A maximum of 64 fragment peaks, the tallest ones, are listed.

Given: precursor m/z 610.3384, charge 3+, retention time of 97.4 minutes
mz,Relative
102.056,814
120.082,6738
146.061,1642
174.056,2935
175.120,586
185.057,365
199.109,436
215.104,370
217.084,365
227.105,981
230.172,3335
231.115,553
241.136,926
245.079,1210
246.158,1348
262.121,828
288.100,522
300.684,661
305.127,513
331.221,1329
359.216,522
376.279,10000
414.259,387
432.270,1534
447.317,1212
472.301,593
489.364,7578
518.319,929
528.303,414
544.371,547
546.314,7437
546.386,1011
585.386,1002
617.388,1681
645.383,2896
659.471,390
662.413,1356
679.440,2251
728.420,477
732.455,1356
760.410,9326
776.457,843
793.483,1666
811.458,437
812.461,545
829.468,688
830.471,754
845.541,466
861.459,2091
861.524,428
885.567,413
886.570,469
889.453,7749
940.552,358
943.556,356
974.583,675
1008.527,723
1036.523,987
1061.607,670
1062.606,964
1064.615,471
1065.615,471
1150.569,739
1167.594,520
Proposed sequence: (tmt)-TTNVDEFNW(kyn)LK(tmt)
Confidence in the match: 90%
Alternatives: none in contention
PTMs: a TMT 6/10/11-plex tag on the N-terminus, oxidation to kynurenine on W9 and a TMT 6/10/11-plex tag on K11; Chemical formula: C77[13C]8H131N17[15N]2O25; Calculated mass: 1827.9773 Da; Explained intensity: 75%; Bond coverage: 10 of 10; Source protein: NADH-quinone oxidoreductase subunit K (nuoK, B8FRK0); Position in protein: 99-109; Neutral mass: 1827.993 Da
Assignments: 376.28 y1; 489.36 y2; 679.44 y3; 793.48 y4; 940.55 y5; 331.22 b1; 432.27 b2; 546.31 b3; 645.38 b4; 760.41 b5; 889.45 b6; 1036.52 b7; 1150.57 b8; 662.41 y3-NH3; 776.46 y4-NH3; 1167.59 y7-NH3; 414.26 b2-H2O; 528.30 b3-H2O; 518.32 a3; 617.39 a4; 861.46 a6; 1008.53 a7; 215.10 internal VD; 217.08 internal DE-CO; 245.08 internal DE; 262.12 internal FN; 305.13 internal NW(kyn); 102.06 imm. E; 120.08 imm. F; 230.17 tag ion

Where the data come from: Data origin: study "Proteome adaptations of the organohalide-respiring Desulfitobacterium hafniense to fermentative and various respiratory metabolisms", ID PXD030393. The sample was prepared from Desulfitobacterium hafniense DCB-2. The sample: strain: DCB-2; material: cells; extract: OFF-Gel peptide fraction; fraction: 02. enzyme=trypsin. Spectra were acquired by HCD fragmentation; the instrument was Orbitrap Fusion Lumos.